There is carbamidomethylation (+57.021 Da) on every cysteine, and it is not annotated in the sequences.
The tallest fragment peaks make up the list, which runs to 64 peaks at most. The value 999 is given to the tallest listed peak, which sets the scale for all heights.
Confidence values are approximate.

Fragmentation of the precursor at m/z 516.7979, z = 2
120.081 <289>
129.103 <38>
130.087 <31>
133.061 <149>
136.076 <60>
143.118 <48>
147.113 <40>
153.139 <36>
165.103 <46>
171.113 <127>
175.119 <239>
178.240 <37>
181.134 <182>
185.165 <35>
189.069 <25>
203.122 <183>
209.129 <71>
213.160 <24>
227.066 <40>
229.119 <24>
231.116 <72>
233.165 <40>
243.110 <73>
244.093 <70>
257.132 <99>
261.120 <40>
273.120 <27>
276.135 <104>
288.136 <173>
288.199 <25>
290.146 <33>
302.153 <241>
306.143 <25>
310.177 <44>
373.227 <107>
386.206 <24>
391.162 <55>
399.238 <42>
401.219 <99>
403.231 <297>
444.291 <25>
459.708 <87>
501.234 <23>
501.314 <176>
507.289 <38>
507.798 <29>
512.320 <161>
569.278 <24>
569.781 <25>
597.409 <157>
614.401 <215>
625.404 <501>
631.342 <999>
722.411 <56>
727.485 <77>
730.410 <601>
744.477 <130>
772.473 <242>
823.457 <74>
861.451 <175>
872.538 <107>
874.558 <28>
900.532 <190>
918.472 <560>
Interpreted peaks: 133.061 -> y1+ | 261.120 -> y2+ | 399.238 -> b3+ | 512.320 -> b4+ | 625.404 -> b5+ | 772.473 -> b6+ | 900.532 -> b7+ | 243.110 -> y2-H2O+ | 244.093 -> y2-NH3+ | 391.162 -> y3-NH3+ | 597.409 -> a5+ | 744.477 -> a6+ | 872.538 -> a7+ | 120.081 -> imm(F)
Candidate peptides:
1) RLELIFQN: 0.98
Chemical formula: C47H77N13O13
Calculated monoisotopic mass: 1031.5764 Da
Bonds covered: 5 of 7
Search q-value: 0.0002
Measured neutral mass: 1031.581 Da

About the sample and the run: Sample organism: Moorella thermoacetica ATCC 39073. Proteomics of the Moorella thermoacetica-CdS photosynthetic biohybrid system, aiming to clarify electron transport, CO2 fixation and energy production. Sample conditions: strain: ATCC 39073. Digestion of the proteins employed trypsin. Fragment spectra were generated by HCD and measured on Orbitrap Fusion Lumos.